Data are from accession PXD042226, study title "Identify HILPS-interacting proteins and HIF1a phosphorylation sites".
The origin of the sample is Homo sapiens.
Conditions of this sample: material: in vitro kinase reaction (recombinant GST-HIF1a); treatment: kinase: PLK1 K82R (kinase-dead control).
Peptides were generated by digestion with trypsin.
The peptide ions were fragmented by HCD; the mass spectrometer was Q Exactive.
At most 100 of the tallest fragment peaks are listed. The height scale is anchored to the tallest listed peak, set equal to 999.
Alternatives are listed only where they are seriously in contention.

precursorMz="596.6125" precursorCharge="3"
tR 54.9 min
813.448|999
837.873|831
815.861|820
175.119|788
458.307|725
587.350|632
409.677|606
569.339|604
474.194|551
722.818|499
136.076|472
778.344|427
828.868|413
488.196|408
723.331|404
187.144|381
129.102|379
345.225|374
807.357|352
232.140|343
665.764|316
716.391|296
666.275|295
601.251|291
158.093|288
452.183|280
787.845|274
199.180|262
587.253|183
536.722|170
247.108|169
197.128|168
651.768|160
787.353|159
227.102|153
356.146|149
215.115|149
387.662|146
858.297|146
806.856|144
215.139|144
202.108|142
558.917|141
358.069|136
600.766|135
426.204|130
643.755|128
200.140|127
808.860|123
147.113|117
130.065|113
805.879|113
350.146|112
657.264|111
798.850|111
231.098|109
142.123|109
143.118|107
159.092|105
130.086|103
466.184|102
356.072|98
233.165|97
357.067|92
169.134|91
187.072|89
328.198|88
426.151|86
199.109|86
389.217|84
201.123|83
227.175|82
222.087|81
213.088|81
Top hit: ITELMGYEPEELLGR plus a calcium ion in place of two protons (+37.947 Da), site not determined
Conf.: 90%
Alternatives: none
Protein match: Hypoxia-inducible factor 1-alpha (HIF1A, Q16665)
Residues: 259-273
Taxon: Homo sapiens
Observed mass: 1786.816 Da
Marked peaks: y1 at 175.119, y2 at 232.140, y3 at 345.225, y4 at 458.307, y5 at 587.350, y6 at 716.391, y7 at 813.448, y10^2 at 600.766, y11^2 at 666.275, y12^2 at 722.818, y13^2 at 787.353, y14^2 at 837.873, y14^3 at 558.917, b2 at 215.139, y1-17 at 158.093, y2-17 at 215.115, y3-17 at 328.198, y5-18 at 569.339, y13-18^2 at 778.344, y14-18^2 at 828.868, b2-18 at 197.128, a2 at 187.144, PE-28 internal at 199.109, LL-28 internal at 199.180, TE-18 internal at 213.088, PE internal at 227.102, LL internal at 227.175, TE internal at 231.098, PEE internal at 356.146, immonium Y at 136.076